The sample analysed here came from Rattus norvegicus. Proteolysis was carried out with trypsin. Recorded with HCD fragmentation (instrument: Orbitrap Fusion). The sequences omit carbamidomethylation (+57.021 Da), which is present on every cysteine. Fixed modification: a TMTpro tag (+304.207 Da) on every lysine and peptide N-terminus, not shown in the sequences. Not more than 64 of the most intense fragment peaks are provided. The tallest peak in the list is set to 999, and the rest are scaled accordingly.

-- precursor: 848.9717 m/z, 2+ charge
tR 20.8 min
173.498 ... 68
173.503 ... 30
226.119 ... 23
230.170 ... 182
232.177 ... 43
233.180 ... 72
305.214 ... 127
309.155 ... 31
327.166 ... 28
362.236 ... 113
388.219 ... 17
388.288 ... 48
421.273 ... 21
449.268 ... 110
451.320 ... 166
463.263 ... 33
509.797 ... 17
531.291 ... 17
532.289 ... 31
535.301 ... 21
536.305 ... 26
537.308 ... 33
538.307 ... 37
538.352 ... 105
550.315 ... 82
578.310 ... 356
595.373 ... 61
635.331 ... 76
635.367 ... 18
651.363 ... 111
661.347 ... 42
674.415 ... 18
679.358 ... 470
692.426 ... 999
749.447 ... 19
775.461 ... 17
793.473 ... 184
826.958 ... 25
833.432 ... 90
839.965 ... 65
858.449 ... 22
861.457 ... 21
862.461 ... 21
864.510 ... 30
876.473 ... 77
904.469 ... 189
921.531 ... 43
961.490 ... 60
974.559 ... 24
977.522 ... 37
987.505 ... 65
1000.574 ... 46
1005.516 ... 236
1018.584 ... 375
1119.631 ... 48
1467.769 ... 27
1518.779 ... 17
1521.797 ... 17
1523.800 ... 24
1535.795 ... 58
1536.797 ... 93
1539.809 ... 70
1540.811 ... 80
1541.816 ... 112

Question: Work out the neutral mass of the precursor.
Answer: Applying (m/z − 1.00728) × 2 yields 1695.929 Da.

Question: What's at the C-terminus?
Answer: K = lysine.

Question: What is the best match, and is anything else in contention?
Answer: GSETPGATPGSK (99%)

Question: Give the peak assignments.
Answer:
- 451.320: y1 +K
- 538.352: y2 +S
- 595.373: y3 +G
- 692.426: y4 +P
- 793.473: y5 +T
- 864.510: y6 +A
- 921.531: y7 +G
- 1018.584: y8 +P
- 509.797: y8^2
- 1119.631: y9 +T
- 362.236: b1 +G
- 449.268: b2 +S
- 578.310: b3 +E
- 679.358: b4 +T
- 833.432: b6 +PG
- 904.469: b7 +A
- 1005.516: b8 +T
- 674.415: y4-H2O
- 775.461: y5-H2O
- 1000.574: y8-H2O
- 661.347: b4-H2O
- 987.505: b8-H2O
- 421.273: a2
- 550.315: a3
- 651.363: a4
- 876.473: a7
- 977.522: a8
- 839.965: precursor-H2O^2
- 226.119: int. PGA
- 327.166: int. TPGA
- 305.214: whole tag

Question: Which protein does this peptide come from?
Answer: Splicing factor 3B subunit 1 (Sf3b1, G3V7T6), residues 241 to 252; the same sequence is also encoded elsewhere (other genes: 1).